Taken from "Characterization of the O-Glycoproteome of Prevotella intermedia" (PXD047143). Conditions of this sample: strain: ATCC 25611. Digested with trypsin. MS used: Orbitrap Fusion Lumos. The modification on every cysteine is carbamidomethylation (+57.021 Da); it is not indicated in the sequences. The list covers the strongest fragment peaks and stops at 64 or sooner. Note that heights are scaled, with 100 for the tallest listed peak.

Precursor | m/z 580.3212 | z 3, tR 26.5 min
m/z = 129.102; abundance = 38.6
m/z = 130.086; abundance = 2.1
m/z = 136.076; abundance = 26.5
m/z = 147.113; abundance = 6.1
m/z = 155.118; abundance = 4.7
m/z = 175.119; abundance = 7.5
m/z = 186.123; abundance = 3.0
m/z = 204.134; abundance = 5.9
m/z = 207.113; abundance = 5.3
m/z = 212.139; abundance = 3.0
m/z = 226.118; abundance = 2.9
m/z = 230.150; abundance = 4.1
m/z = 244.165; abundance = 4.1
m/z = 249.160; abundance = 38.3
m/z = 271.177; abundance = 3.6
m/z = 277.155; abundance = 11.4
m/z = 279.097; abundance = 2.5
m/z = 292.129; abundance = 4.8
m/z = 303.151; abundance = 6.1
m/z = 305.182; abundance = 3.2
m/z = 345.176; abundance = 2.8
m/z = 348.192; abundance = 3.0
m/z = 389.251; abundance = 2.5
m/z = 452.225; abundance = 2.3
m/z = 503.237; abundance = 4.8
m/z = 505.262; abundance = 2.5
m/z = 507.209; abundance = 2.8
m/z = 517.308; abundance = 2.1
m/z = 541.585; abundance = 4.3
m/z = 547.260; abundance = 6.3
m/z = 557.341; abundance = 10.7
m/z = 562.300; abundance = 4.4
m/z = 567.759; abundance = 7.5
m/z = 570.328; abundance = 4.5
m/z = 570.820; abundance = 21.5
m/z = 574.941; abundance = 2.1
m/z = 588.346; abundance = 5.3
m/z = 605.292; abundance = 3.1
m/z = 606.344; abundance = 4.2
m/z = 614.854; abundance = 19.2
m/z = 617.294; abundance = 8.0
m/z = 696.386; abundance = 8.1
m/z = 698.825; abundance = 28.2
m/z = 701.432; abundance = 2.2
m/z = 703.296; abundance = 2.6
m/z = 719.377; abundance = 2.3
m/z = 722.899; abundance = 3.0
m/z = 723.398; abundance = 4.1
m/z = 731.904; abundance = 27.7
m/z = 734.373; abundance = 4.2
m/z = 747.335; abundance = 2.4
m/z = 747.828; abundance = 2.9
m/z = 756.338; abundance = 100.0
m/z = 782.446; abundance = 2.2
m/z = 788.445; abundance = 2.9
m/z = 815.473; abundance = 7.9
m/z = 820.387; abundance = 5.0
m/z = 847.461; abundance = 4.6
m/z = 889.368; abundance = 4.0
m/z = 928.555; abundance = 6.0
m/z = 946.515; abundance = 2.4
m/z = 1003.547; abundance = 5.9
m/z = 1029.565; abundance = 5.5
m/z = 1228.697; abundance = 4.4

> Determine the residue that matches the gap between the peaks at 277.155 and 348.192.
With a residue mass of 71.037, alanine (A) matches the gap of 71.037.

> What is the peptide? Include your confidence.
YIAYN[Deamidated]GKINIAQNKK
Conf.: near certain

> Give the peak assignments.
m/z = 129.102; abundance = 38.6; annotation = y1-H2O
m/z = 130.086; abundance = 2.1; annotation = y1-NH3
m/z = 136.076; abundance = 26.5; annotation = Imm-Y
m/z = 147.113; abundance = 6.1; annotation = y1
m/z = 155.118; abundance = 4.7; annotation = ?
m/z = 175.119; abundance = 7.5; annotation = ?
m/z = 186.123; abundance = 3.0; annotation = ?
m/z = 204.134; abundance = 5.9; annotation = ?
m/z = 207.113; abundance = 5.3; annotation = ?
m/z = 212.139; abundance = 3.0; annotation = ?
m/z = 226.118; abundance = 2.9; annotation = ?
m/z = 230.150; abundance = 4.1; annotation = ?
m/z = 244.165; abundance = 4.1; annotation = ?
m/z = 249.160; abundance = 38.3; annotation = a2
m/z = 271.177; abundance = 3.6; annotation = ?
m/z = 277.155; abundance = 11.4; annotation = b2
m/z = 279.097; abundance = 2.5; annotation = ?
m/z = 292.129; abundance = 4.8; annotation = ?
m/z = 303.151; abundance = 6.1; annotation = ?
m/z = 305.182; abundance = 3.2; annotation = ?
m/z = 345.176; abundance = 2.8; annotation = ?
m/z = 348.192; abundance = 3.0; annotation = b3
m/z = 389.251; abundance = 2.5; annotation = y3
m/z = 452.225; abundance = 2.3; annotation = ?
m/z = 503.237; abundance = 4.8; annotation = ?
m/z = 505.262; abundance = 2.5; annotation = ?
m/z = 507.209; abundance = 2.8; annotation = ?
m/z = 517.308; abundance = 2.1; annotation = y4
m/z = 541.585; abundance = 4.3; annotation = ?
m/z = 547.260; abundance = 6.3; annotation = ?
m/z = 557.341; abundance = 10.7; annotation = y10^2+
m/z = 562.300; abundance = 4.4; annotation = ?
m/z = 567.759; abundance = 7.5; annotation = ?
m/z = 570.328; abundance = 4.5; annotation = ?
m/z = 570.820; abundance = 21.5; annotation = ?
m/z = 574.941; abundance = 2.1; annotation = ?
m/z = 588.346; abundance = 5.3; annotation = y5
m/z = 605.292; abundance = 3.1; annotation = ?
m/z = 606.344; abundance = 4.2; annotation = y11-NH3^2+
m/z = 614.854; abundance = 19.2; annotation = y11^2+
m/z = 617.294; abundance = 8.0; annotation = ?
m/z = 696.386; abundance = 8.1; annotation = y12^2+
m/z = 698.825; abundance = 28.2; annotation = ?
m/z = 701.432; abundance = 2.2; annotation = y6
m/z = 703.296; abundance = 2.6; annotation = ?
m/z = 719.377; abundance = 2.3; annotation = ?
m/z = 722.899; abundance = 3.0; annotation = ?
m/z = 723.398; abundance = 4.1; annotation = y13-NH3^2+
m/z = 731.904; abundance = 27.7; annotation = y13^2+
m/z = 734.373; abundance = 4.2; annotation = ?
m/z = 747.335; abundance = 2.4; annotation = ?
m/z = 747.828; abundance = 2.9; annotation = ?
m/z = 756.338; abundance = 100.0; annotation = ?
m/z = 782.446; abundance = 2.2; annotation = ?
m/z = 788.445; abundance = 2.9; annotation = y14^2+
m/z = 815.473; abundance = 7.9; annotation = y7
m/z = 820.387; abundance = 5.0; annotation = ?
m/z = 847.461; abundance = 4.6; annotation = ?
m/z = 889.368; abundance = 4.0; annotation = ?
m/z = 928.555; abundance = 6.0; annotation = y8
m/z = 946.515; abundance = 2.4; annotation = ?
m/z = 1003.547; abundance = 5.9; annotation = ?
m/z = 1029.565; abundance = 5.5; annotation = ?
m/z = 1228.697; abundance = 4.4; annotation = y11

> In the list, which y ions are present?
y1, y3, y4, y5, y6, y7, y8, y10, y11, y12, y13 and y14.

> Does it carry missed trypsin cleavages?
After K7 and K14; 2 in total.

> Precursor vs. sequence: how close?
With a calculated m/z of 580.3211, the error comes to +0.2 ppm.

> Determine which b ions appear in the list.
b2 and b3.